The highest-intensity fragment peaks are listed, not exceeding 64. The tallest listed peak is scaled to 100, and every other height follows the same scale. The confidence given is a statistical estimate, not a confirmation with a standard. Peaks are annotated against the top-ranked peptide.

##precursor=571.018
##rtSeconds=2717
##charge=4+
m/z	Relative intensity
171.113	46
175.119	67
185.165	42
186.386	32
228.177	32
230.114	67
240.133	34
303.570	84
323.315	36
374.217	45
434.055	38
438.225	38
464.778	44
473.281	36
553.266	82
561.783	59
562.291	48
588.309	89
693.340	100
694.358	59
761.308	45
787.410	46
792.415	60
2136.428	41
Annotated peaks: y1 +R 175.119, y3 +AQ 374.217, y4 +V 473.281, y5 +D 588.309, y7 +AQ 787.410, b7 761.308
Plausible peptides:
  ADRDESSPYAAM[Oxidation]LAAQDVAQR: 0.90
Bond coverage: 6 of 20
Neutral mass: 2280.043 Da

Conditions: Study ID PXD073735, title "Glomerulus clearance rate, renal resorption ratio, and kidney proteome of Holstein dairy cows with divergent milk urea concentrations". This one is from Bos taurus. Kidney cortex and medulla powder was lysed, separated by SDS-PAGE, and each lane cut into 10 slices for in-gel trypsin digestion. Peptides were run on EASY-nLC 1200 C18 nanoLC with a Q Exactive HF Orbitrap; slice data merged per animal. Experimental condition: strain: German Holstein; material: kidney cortex and medulla; medium: total mixed ration, 15% crude protein. The digest was prepared with trypsin. Spectra from Q Exactive HF.